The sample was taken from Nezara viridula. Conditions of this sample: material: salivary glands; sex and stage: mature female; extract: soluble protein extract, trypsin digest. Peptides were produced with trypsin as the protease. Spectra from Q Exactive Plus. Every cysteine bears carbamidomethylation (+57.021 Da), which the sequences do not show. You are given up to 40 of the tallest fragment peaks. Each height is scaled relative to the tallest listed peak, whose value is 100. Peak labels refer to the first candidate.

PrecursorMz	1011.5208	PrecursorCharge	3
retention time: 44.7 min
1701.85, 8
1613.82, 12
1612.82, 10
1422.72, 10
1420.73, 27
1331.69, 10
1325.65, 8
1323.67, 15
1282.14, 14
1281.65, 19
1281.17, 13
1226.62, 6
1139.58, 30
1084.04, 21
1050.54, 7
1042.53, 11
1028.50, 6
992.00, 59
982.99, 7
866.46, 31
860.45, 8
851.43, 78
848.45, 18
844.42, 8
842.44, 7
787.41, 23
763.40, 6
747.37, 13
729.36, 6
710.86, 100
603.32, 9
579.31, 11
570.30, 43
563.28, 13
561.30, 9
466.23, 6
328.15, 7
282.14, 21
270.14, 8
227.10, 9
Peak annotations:
| m/z | ion |
|---|---|
| 603.32 | y_5 |
| 787.41 | y_7 +PS |
| 1042.53 | y_10 +PSA |
| 1139.58 | y_11 +P |
| 570.30 | y_11++ |
| 1226.62 | y_12 +S |
| 1323.67 | y_13 +P |
| 1420.73 | y_14 +P |
| 710.86 | y_14++ |
| 1701.85 | y_17 +PPS |
| 851.43 | y_17++ |
| 992.00 | y_20++ +PPS |
| 1084.04 | y_22++ +PS |
| 866.46 | b_9 |
| 1050.54 | b_11 +PS |
| 1331.69 | b_14 +PPS |
| 1612.82 | b_17 +PPS |
| 842.44 | y_17-H2O++ |
| 982.99 | y_20-H2O++ |
| 270.14 | b_3-H2O |
| 848.45 | b_9-H2O |
| 282.14 | int. PSP |
| 466.23 | int. PSPPS |
| 563.28 | int. PSPPSP |
| 579.31 | int. PSPPSL |
| 1613.82 | b_17 13C |
Proposed peptide: SSLPSPPSLPSPPSPPSPPSPPSAPSPPSFR
ID confidence: fairly high
Other contenders: -
Mods: none
Elemental formula: C138H210N34O43
Monoisotopic mass: 3031.5291 Da
Bond coverage: 10 of 30
From protein: Uncharacterized protein (NEZAVI_LOCUS11614, A0A9P0HJH7)
Protein positions: 44-74
Taxon: Nezara viridula
Neutral mass: 3031.541 Da
Residues whose order the peaks leave open: S1-L9, P10-S11, P12-S14, P15-S17, P22-A24, P25-S26, P27-R31